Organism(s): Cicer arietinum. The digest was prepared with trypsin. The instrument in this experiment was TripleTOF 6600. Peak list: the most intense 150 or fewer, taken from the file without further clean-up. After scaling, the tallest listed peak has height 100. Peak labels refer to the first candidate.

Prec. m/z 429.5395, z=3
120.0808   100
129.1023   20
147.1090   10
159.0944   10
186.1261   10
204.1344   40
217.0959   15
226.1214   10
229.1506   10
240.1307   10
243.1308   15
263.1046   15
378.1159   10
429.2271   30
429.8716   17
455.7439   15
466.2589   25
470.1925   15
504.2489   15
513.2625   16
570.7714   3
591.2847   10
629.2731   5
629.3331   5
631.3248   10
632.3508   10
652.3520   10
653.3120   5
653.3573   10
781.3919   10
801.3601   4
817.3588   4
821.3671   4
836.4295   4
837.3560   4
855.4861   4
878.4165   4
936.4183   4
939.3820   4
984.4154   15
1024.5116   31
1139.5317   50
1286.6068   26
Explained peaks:
y2: 204.1344
y4: 466.2589
y5: 652.3520
y6: 781.3919
y8: 1024.5116
y9: 1139.5317
b2: 263.1046
b7: 984.4154
y1-H2O: 129.1023
y2-H2O: 186.1261
y8-NH3++: 504.2489
precursor: 1286.6068
imm F: 120.0808
imm W: 159.0944
Sequences that fit:
1) FDDKEWYVGK	99%
Elemental formula: C61H83N13O18
Mass error: -1.0 ppm
Share of listed intensity explained: 58%
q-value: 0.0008
Neutral mass: 1285.597 Da
Order not shown by the fragments: D3-K4, G9-K10